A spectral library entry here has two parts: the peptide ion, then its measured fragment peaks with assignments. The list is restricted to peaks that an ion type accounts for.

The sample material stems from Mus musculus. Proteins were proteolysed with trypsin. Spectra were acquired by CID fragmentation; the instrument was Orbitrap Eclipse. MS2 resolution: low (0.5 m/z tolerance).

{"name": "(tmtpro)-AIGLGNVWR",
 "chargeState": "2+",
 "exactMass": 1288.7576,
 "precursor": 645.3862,
 "ions": [[344.08,16,"y_2-NH3"],[348.28,19,"a_1"],[361.05,13,"y_2"],[376.32,64,"b_1"],[489.36,57,"b_2"],[546.60,34,"b_3"],[631.35,24,"y_5"],[636.40,66,"precursor-H2O(2+)"],[659.59,18,"b_4"],[801.36,69,"y_7"],[830.60,39,"b_6"],[914.46,100,"y_8"],[929.54,90,"b_7"],[930.60,8,"b_7 iso1"],[1087.69,10,"a_8"],[1115.68,50,"b_8"]]}
Probability correct: 0.99

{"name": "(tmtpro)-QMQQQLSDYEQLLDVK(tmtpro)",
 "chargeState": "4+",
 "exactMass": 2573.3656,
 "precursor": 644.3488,
 "ions": [[346.77,8,"b_3(2+)"],[410.84,14,"b_4(2+)"],[433.32,8,"b_1"],[451.43,100,"y_1"],[475.01,36,"b_5(2+)"],[531.55,76,"b_6(2+)"],[550.42,24,"y_2"],[551.30,8,"y_2 iso1"],[564.26,7,"b_2"],[575.05,16,"y_7(2+) or b_7(2+)"],[665.48,43,"y_3"],[666.43,8,"y_3 iso1"],[692.33,11,"b_3"],[693.42,5,"b_3 iso1"],[748.62,6,"y_10-H2O(2+)"],[757.36,13,"y_10(2+)"],[778.65,16,"b_10(2+) or y_4"],[814.30,14,"y_11(2+)"],[820.54,5,"b_4"],[842.84,17,"b_11(2+)"],[878.10,9,"y_12(2+)"],[899.22,69,"b_12(2+)"],[942.13,6,"y_13(2+)"],[955.41,7,"b_13(2+)"],[1013.50,40,"b_14(2+)"]]}
Probability correct: 0.99

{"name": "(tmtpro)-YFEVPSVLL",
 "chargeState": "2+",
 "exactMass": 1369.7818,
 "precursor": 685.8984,
 "ions": [[245.22,10,"y_2"],[528.32,57,"y_5"],[615.37,6,"b_2"],[676.91,8,"precursor-H2O(2+)"],[744.47,8,"b_3"],[843.54,100,"b_4"],[1009.48,8,"b_6-H2O"],[1126.58,43,"b_7"]]}
Probability correct: 0.98